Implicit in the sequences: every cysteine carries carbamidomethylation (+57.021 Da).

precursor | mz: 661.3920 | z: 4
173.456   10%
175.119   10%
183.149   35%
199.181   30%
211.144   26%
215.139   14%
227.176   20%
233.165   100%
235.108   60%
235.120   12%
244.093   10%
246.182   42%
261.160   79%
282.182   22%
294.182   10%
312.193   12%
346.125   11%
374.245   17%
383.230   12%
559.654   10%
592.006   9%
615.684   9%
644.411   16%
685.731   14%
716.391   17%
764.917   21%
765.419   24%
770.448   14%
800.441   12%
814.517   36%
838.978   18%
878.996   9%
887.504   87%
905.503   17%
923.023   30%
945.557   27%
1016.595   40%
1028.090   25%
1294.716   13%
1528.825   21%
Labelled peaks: 246.182 [y2] | 770.448 [y14++] | 838.978 [y15++] | 559.654 [y15+++] | 887.504 [y16++] | 592.006 [y16+++] | 923.023 [y17++] | 615.684 [y17+++] | 1028.090 [y19++] | 685.731 [y19+++] | 261.160 [b2] | 374.245 [b3] | 878.996 [y16-NH3++] | 233.165 [a2] | 183.149 [PI-CO internal] | 199.181 [LI-CO internal] | 211.144 [PI internal] | 215.139 [IT internal] | 227.176 [LI internal] | 235.120 [PH internal] | 282.182 [PIA internal] | 294.182 [ITP-H2O internal] | 312.193 [ITP internal] | 383.230 [TPIA internal]
Leading candidate: LFLITPIAPHNLNTRPIILSGDVK [strong, 90%]
PTMs: none
Elemental formula: C123H204N32O32
Calculated mass: 2641.5319 Da
Error: +2.6 ppm
Matched intensity: 66%
Cleavages seen: 8 of 23
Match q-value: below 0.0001
Source protein: NAD kinase (nadK, Q8RGM4)
Location: 180-203
Measured neutral mass: 2641.539 Da
Further peaks fit a co-eluting peptide: DFNETDEIAMGIEIVKR [z=3] - 175.119 [y1] | 644.411 [y5] | 814.517 [y7] | 945.557 [y8] | 1016.595 [y9]

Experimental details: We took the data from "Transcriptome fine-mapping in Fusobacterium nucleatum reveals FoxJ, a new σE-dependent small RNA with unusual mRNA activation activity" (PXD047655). Sample origin: Fusobacterium nucleatum subsp. nucleatum ATCC 23726. Sample conditions: strain: ATCC 23726; material: cells; genome: NZ_CP028109.1. Proteins were subjected to digestion with trypsin. Instrument: Orbitrap Fusion; fragmentation: HCD.